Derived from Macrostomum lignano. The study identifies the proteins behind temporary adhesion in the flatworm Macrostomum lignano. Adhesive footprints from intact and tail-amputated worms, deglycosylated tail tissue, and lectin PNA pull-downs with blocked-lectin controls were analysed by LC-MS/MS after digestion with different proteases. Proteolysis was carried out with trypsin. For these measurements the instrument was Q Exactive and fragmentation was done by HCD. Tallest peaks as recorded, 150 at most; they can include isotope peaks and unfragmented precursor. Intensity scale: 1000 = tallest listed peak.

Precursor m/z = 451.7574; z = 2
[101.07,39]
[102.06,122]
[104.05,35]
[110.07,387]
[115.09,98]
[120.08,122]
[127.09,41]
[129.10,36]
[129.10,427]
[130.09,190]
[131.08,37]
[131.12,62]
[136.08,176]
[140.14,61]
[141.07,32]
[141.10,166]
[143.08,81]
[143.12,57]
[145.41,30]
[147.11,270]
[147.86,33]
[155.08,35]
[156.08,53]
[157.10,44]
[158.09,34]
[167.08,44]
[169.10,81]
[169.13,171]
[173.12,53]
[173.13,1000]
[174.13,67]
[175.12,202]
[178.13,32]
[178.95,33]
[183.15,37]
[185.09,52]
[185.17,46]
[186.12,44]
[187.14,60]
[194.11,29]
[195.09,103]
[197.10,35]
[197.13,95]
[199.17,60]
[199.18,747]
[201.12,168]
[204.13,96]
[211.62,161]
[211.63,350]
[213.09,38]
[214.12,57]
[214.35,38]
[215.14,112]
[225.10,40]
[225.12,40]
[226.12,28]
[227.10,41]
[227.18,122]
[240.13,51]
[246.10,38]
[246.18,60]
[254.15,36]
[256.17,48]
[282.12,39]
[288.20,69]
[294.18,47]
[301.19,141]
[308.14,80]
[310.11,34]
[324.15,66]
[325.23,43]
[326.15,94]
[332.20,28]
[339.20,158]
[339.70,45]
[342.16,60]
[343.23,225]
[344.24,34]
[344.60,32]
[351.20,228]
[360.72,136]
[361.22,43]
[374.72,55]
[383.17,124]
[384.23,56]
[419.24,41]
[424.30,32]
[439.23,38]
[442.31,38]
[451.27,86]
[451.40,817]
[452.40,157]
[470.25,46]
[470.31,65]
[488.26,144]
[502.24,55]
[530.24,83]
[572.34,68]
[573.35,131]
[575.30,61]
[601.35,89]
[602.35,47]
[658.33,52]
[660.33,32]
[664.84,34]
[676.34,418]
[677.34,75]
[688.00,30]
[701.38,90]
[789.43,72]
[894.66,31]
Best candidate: IITSHGFK (prob. 0.99)
Chemical formula: C42H67N11O11; Precursor mass error: -2.1 ppm; Bond coverage: 7 of 7; Order not fixed by the main ion series: none
Peak assignments: [(110.07, "immonium H"), (120.08, "immonium F"), (129.10, "y1-H2O"), (130.09, "y1-NH3"), (147.11, "y1"), (199.18, "a2"), (227.18, "b2"), (282.12, "int SHG"), (294.18, "y2"), (308.14, "int TSH-H2O"), (326.15, "int TSH"), (342.16, "int HGF"), (351.20, "y3"), (383.17, "int TSHG"), (439.23, "int ITSH"), (470.25, "y4-H2O"), (488.26, "y4"), (575.30, "y5"), (658.33, "y6-H2O"), (676.34, "y6"), (677.34, "y6+i"), (789.43, "y7")]